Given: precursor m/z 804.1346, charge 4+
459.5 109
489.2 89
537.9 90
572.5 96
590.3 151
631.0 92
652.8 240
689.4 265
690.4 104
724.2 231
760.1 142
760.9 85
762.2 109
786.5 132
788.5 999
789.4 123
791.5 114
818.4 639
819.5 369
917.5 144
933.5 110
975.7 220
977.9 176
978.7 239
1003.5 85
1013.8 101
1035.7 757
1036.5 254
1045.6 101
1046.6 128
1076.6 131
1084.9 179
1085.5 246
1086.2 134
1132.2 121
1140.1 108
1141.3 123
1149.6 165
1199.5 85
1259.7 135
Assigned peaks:
489.2  b3
537.9  y8^2
590.3  b4
689.4  b5
690.4  b5 isotope
786.5  y12^2
818.4  b6
819.5  b6 isotope
917.5  b7
975.7  b24^3
977.9  y16^2
1035.7  y17^2
1045.6  b8
1084.9  y18^2
1259.7  b10
Sequences that fit:
- [+229.1629]-SGDTVEVQVN[+0.9840]GNLVREPDHM[+15.9949]ELEEDR [90%]
Modified residues: a TMT 6/10/11-plex tag on the N-terminus, deamidation on N10 and oxidation on M20
Explained intensity: 45%
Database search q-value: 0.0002
Protein match: Proton-coupled zinc antiporter SLC30A1 (SLC30A1, Q9Y6M5)
Position in protein: 214-239
Protein's organism: Homo sapiens
Measured neutral mass: 3212.509 Da

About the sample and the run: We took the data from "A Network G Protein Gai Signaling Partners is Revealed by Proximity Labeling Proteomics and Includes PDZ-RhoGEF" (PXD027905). The sample was obtained from Homo sapiens. The proteins underwent trypsin digestion. Fragment spectra were generated by CID and measured on Orbitrap Fusion. Fragment m/z values are accurate only to about 0.5.